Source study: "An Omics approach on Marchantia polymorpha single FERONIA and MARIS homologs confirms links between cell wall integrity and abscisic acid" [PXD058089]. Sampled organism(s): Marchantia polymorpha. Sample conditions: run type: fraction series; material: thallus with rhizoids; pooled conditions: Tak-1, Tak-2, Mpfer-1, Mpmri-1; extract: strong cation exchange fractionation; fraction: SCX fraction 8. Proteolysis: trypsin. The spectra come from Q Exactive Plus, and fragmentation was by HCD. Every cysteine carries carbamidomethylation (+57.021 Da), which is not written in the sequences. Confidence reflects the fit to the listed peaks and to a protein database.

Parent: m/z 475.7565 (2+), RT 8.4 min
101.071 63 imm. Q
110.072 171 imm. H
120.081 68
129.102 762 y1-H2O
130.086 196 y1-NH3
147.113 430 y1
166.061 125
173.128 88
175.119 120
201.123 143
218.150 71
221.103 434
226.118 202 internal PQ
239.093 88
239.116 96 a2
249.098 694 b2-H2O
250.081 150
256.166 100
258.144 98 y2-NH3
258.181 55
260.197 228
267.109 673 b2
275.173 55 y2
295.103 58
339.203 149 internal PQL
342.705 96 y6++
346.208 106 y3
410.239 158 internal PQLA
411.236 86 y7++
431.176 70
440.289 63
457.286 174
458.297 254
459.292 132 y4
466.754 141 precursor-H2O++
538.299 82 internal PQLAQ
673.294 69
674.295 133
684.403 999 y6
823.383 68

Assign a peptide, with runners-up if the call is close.
1) EHPQLAQK 0.99

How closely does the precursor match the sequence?
The theoretical value, m/z 475.7563, yields a relative error of +0.3 ppm.

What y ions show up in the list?
y1, y2, y3, y4, y6 and y7.